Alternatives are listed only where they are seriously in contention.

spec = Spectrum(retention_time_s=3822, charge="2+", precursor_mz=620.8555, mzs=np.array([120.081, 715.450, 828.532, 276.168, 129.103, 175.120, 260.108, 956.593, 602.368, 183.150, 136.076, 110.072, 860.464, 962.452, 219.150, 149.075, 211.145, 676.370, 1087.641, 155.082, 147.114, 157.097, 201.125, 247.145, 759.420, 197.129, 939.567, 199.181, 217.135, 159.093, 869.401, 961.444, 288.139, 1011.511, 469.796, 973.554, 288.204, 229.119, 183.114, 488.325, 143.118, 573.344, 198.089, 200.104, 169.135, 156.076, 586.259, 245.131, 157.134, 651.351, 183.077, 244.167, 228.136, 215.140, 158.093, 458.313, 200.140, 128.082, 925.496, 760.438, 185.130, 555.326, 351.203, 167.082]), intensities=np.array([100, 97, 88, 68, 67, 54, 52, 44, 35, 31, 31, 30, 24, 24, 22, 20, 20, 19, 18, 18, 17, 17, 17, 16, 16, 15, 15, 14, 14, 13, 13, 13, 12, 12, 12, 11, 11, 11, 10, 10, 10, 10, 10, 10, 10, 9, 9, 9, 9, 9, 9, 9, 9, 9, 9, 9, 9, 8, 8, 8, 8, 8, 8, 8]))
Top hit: IGPLTWDALVR (confidence 90%)
Elemental formula: C58H93N15O15
Mass error: -0.9 ppm
Matched intensity: 12%
Bonds covered: 6 of 10
Measured neutral mass: 1239.696 Da
Marked peaks: 143.118 a2, 158.093 y1-NH3, 159.093 imm(W), 175.120 y1, 458.313 y4, 555.326 y5-H2O, 573.344 y5, 759.420 y6, 860.464 y7, 973.554 y8

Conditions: Peptides were produced with trypsin as the protease. Peptides were fragmented with HCD.